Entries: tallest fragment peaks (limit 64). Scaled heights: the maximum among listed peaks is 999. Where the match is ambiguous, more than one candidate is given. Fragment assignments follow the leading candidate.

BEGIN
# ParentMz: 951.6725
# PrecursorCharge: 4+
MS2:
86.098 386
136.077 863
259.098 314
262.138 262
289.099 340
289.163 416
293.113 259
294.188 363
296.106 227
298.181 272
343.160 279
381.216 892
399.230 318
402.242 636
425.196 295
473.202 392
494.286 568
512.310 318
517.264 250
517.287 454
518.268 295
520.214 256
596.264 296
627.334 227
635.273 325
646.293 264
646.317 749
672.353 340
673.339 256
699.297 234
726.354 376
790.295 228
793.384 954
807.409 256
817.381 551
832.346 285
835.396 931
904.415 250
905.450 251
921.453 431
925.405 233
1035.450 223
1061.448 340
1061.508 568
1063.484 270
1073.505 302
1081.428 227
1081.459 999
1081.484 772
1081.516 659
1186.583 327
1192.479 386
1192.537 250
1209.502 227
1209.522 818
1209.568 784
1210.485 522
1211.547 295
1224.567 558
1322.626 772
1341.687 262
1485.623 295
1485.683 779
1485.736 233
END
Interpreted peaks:
- y2, 289.16
- y3, 402.24
- y4, 517.26
- y5, 646.32
- y6, 793.38
- y7, 921.45
- y8, 1081.48
- y9, 1209.52
- y10, 1322.63
- y11, 1485.68
- y20++, 1211.55
- b3, 298.18
- b4, 399.23
- b5, 512.31
- b6, 672.35
- b7, 835.40
- b9, 1061.51
- b10, 1224.57
- y7-NH3, 904.42
- y8-H2O, 1063.48
- y9-H2O++, 596.26
- b4-H2O, 381.22
- b7-H2O, 817.38
- a7, 807.41
- internal QC[+57.0215], 289.10
- internal EY, 293.11
- internal PEYTGS, 635.27
- immonium L/I, 86.10
- immonium Y, 136.08
Matches: {"SPLTIC[+57.0215]YPEYTGSNTYEEAAAYIQC[+57.0215]QFEDLNR": 0.99}
PTMs: carbamidomethylation on C6 and carbamidomethylation on C25 | Molecular formula: C166H243N41O58S2 | Error: -4.2 ppm | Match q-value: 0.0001 | Species: Homo sapiens

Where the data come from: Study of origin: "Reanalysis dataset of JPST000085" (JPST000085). Material from Homo sapiens was analysed. Deep single-shot proteome profiling of a human induced pluripotent stem cell line using a two-meter monolithic silica C18 capillary column without prefractionation. There are no experimental groups; runs appear to be repeated analyses of three samples. Recorded for this sample: strain: 585A1 induced pluripotent stem cell line; material: cells. enzyme=trypsin. Analysis was carried out on TripleTOF 5600.